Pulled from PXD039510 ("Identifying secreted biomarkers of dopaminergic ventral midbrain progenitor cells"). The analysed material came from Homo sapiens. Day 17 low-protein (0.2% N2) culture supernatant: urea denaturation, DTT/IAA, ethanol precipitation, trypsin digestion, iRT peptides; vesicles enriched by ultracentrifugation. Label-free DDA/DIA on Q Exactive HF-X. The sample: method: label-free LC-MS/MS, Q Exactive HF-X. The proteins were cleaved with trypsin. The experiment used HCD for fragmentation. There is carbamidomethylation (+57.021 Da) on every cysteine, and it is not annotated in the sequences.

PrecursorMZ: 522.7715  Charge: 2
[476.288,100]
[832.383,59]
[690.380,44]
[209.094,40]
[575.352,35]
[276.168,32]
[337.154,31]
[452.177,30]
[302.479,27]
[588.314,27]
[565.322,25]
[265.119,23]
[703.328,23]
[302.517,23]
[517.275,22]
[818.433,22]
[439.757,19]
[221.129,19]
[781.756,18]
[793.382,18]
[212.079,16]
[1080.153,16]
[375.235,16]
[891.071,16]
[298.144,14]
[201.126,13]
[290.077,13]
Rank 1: EPQDVTVTR
Reliability: 0.99
Modified residues: none
Formula: C43H73N13O17
Theoretical neutral mass: 1043.5247 Da
Precursor mass error: +3.5 ppm
Bond coverage: 6 of 8
From protein: Protogenin (PRTG, Q2VWP7)
Position in protein: 44-52
Precursor neutral mass: 1043.528 Da
Ions assigned: 276.17 y2+, 375.24 y3+, 476.29 y4+, 575.35 y5+, 690.38 y6+, 818.43 y7+, 209.09 b2-H2O+, 337.15 b3-H2O+, 452.18 b4-H2O+, 201.13 internal VT